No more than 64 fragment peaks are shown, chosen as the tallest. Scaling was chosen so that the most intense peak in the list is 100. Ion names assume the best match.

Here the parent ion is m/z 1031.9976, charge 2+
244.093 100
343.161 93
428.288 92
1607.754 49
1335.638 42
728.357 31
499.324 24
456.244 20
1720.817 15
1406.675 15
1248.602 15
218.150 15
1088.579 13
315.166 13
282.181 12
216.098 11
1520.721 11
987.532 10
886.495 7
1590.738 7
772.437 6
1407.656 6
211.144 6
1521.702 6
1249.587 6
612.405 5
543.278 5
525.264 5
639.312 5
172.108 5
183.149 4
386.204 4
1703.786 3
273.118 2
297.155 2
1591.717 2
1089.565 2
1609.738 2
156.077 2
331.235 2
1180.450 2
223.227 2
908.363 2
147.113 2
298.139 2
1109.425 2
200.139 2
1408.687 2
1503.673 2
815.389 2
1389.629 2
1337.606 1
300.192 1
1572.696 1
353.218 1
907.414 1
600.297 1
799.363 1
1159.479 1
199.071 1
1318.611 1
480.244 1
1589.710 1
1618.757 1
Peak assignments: 147.113 y_1 | 218.150 y_2 | 331.235 y_3 | 428.288 y_4 | 499.324 y_5 | 612.405 y_6 | 772.437 y_7 | 987.532 y_9 | 1088.579 y_10 | 1248.602 y_11 | 1335.638 y_12 | 1406.675 y_13 | 1520.721 y_14 | 1607.754 y_15 | 244.093 b_2 | 343.161 b_3 | 456.244 b_4 | 543.278 b_5 | 728.357 b_7 | 815.389 b_8 | 200.139 y_2-H2O | 1318.611 y_12-NH3 | 1590.738 y_15-NH3 | 525.264 b_5-H2O | 639.312 b_6-H2O | 216.098 a_2 | 315.166 a_3 | 183.149 int(PL-CO) | 211.144 int(PL) | 273.118 int(SNA) | 282.181 int(LAP) | 300.192 int(VIS) | 353.218 int(APLA) | 386.204 int(ISNA)
Proposed peptides:
* (+57.02)-ADVISNASC(+57.02)TTNC(+57.02)LAPLAK | medium, 70%
Neutral mass: 2061.981 Da

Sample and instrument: Sample: Verticillium dahliae JR2. Recorded for this sample: strain: JR2; material: mycelium; medium: potato dextrose medium; time: 72 h growth; extract: GFP-Trap affinity pull-down. The proteins underwent trypsin digestion. Acquired on Q Exactive HF. Fragments with a clear isotope pattern were recalculated as singly charged ions.